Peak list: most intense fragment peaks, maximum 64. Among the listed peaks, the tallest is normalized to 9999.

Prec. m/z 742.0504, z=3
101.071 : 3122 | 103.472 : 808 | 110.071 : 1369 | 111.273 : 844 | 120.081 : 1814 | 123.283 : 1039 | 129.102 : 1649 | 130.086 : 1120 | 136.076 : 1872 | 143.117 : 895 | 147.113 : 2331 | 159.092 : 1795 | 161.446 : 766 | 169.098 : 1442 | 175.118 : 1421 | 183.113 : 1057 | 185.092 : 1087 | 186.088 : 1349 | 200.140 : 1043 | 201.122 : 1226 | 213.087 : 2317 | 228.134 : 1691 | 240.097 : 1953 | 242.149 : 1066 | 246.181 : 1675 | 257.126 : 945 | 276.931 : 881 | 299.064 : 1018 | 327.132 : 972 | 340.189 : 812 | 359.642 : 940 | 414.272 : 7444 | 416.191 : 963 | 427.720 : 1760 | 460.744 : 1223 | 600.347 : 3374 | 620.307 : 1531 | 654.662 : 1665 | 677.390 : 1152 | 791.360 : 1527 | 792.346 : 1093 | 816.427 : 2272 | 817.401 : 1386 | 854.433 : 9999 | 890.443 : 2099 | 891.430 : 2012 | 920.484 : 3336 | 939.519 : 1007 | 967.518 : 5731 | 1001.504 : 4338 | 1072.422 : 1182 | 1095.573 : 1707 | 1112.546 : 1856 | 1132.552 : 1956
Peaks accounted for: 101.07 = immonium Q, 129.10 = y1-H2O, 130.09 = y1-NH3, 147.11 = y1, 159.09 = immonium W, 169.10 = internal PA, 185.09 = internal DP-CO, 186.09 = internal QG, 213.09 = internal DP, 242.15 = internal IQ, 246.18 = y2, 257.13 = b5²⁺, 414.27 = y4, 416.19 = b4, 427.72 = b8²⁺, 600.35 = y5, 620.31 = y11-H2O²⁺, 816.43 = y7, 854.43 = b8, 939.52 = a9, 967.52 = b9, 1001.50 = y9, 1095.57 = b10, 1112.55 = y10-NH3
Sequence: GSRDPLDIIQQGQTDWPAVK
Assignment confidence: 99%
PTMs: none
Molecular formula: C97H154N28O32
Precursor error: +0.4 ppm
Share of listed intensity explained: 60%
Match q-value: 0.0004
Neutral mass: 2223.129 Da

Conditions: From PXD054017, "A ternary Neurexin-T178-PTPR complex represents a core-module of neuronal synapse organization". Species in the dataset: Mus musculus and Rattus norvegicus. Protease used: trypsin.